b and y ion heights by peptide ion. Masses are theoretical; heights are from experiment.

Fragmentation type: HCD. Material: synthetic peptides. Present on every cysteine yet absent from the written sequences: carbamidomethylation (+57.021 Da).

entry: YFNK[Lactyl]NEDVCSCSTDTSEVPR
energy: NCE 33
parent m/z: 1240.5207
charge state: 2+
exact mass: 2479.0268
#mz Relative annotation
175.119 40 y1
272.172 100 y2
311.139 27 b2
371.240 46 y3
425.182 14 b3
587.315 31 y5
625.298 29 b4
688.362 62 y6
803.389 19 y7
904.437 17 y8
983.411 13 b7
991.469 36 y9
1082.479 14 b8
1612.658 17 y14

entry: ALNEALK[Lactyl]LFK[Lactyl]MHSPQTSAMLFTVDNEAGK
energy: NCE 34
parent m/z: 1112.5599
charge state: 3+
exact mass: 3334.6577
#mz Relative annotation
147.113 23 y1
185.128 50 b2
204.134 31 y2
275.171 61 y3
299.171 46 b3
404.214 23 y4
428.214 69 b4
499.251 54 b5
518.257 65 y5
612.335 22 b6
633.284 87 y6
732.352 45 y7
812.451 26 b7
833.400 61 y8
966.960 8 y18^2
980.468 100 y9
1072.604 11 b9
1093.552 52 y10
1132.538 11 y20^2
1206.072 17 y21^2
1224.593 34 y11
1262.614 17 y22^2
1295.630 18 y12
1382.662 22 y13
1483.710 20 y14
1708.821 48 y16
1795.853 16 y17

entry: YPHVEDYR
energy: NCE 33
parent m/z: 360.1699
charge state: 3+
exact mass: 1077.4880
#mz Relative annotation
175.119 24 y1
261.123 1 b2
338.182 100 y2
398.182 3 b3
409.693 12 y6^2
453.209 6 y3
458.220 1 y7^2
582.252 14 y4
681.320 33 y5
818.379 8 y6

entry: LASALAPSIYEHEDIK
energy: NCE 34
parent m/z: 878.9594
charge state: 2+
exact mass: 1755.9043
#mz Relative annotation
147.113 6 y1
185.128 20 b2
260.197 8 y2
272.160 27 b3
343.198 31 b4
375.224 3 y3
456.282 6 b5
527.319 4 b6
615.804 12 y10^2
641.325 19 y5
651.322 5 y11^2
770.368 7 y6
933.431 18 y7
1046.515 13 y8
1133.547 9 y9
1230.600 100 y10
1301.637 35 y11
1414.721 9 y12
1572.790 4 y14